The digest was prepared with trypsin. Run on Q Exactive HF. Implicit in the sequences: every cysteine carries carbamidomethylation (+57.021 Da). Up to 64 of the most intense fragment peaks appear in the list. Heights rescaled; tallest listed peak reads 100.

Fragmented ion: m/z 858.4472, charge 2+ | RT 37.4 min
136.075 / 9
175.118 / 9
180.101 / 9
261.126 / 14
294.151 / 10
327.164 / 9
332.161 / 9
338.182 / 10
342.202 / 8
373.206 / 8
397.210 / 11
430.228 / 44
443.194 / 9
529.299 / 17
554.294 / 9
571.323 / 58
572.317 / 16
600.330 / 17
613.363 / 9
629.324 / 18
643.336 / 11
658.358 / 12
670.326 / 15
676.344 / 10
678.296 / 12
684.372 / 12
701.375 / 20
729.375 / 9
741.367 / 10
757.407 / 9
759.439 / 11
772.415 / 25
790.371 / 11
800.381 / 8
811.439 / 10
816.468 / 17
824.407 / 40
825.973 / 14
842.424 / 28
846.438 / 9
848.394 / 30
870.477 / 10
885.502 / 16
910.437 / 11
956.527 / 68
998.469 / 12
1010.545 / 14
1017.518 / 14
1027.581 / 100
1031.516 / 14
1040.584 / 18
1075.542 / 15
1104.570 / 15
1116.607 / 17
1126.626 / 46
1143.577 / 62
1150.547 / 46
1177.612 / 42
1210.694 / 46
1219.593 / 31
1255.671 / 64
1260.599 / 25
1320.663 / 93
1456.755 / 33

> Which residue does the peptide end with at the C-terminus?
Lysine, K.

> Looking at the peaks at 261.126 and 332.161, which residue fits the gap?
Gap: 71.035 | Match: alanine (A) | Residue mass: 71.037

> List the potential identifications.
LM(+15.99)AEEVAALATAVGPEK
Confidence in the match: very high, 99%
Close rivals: none in contention

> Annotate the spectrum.
261.126 (b(2)), 332.161 (b(3)), 373.206 (y(3)), 430.228 (y(4)), 443.194 (b(4)-H2O), 529.299 (y(5)), 600.330 (y(6)), 701.375 (y(7)), 772.415 (y(8)), 885.502 (y(9)), 956.527 (y(10)), 1010.545 (y(11)-NH3), 1027.581 (y(11)), 1126.626 (y(12)), 1255.671 (y(13))